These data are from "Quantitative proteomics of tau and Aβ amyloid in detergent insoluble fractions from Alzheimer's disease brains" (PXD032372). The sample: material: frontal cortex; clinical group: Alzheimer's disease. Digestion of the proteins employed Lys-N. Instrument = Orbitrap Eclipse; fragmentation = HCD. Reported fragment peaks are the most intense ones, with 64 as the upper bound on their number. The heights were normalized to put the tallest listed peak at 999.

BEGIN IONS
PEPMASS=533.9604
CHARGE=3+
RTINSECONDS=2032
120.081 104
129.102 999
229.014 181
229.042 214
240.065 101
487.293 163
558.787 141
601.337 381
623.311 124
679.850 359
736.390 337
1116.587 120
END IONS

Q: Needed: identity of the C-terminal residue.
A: Residue: glutamine (Q).

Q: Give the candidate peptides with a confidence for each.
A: KLLEEEEKNARLQ (99%)

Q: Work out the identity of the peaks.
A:
| m/z | ion |
|---|---|
| 601.337 | y5 |
| 679.850 | y11++ |
| 736.390 | y12++ |
| 487.293 | y4 |
| 558.787 | y9++ |
| 623.311 | y10++ |